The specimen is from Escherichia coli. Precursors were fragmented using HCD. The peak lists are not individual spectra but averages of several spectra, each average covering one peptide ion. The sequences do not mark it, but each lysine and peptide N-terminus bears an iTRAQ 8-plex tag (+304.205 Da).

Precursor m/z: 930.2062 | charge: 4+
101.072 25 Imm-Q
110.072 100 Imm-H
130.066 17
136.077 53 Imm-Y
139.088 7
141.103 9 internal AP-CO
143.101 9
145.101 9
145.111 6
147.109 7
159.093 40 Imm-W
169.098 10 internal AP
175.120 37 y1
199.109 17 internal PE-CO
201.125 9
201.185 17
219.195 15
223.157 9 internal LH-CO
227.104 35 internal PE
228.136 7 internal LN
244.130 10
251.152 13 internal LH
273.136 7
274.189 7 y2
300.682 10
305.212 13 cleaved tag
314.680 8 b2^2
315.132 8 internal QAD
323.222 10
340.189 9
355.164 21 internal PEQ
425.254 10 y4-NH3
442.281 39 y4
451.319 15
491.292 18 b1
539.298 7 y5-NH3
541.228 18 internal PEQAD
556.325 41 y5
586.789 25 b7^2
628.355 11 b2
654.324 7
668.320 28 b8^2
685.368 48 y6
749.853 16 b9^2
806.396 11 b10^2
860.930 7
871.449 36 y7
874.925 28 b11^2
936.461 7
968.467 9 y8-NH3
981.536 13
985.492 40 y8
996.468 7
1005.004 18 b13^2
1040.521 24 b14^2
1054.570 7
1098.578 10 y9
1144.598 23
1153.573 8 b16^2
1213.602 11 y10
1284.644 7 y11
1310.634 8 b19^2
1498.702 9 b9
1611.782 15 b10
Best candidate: WHAESEQYYLHLFAPEQADLNWENPAVR
Probability: 99%
Could also be: -
Modifications: only the fixed ones
Intensity explained: 80%
From protein: Trehalose-6-phosphate hydrolase (treC, P28904)
Protein positions: 152-179
Species: Escherichia coli